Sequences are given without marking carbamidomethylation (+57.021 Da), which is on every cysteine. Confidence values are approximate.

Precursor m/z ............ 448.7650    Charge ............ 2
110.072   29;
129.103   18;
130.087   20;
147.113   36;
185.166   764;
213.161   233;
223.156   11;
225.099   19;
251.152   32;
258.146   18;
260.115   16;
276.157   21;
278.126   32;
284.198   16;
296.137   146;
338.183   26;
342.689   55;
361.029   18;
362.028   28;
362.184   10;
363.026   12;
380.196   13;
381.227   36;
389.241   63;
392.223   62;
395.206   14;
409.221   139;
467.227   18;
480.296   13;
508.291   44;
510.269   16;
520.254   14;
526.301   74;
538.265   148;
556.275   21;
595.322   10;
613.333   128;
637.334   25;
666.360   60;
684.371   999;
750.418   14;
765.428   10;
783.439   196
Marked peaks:
110.072  imm(H)
129.103  y1-H2O
130.087  y1-NH3
147.113  y1
185.166  a2
213.161  b2
223.156  int. HL-CO
225.099  int. SH
251.152  int. HL
258.146  y2-H2O
276.157  y2
278.126  int. ASH-H2O
284.198  b3
296.137  int. ASH
338.183  int. SHL
342.689  y6(2+)
362.184  int. HLE-H2O
380.196  int. HLE
389.241  y3
392.223  y7(2+)
395.206  int. VASH
409.221  int. ASHL
467.227  int. SHLE
480.296  a5
508.291  b5
526.301  y4
595.322  y5-H2O
613.333  y5
666.360  y6-H2O
684.371  y6
750.418  b7
765.428  y7-H2O
783.439  y7
Possible peptides:
1. LVASHLEK (confidence 99%)
PTMs: none | Molecular formula: C40H69N11O12 | Theoretical neutral mass: 895.5127 Da | Bonds covered: 7 of 7 | Protein's organism: Homo sapiens

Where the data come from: Source species: Homo sapiens. The fragmentation method was HCD.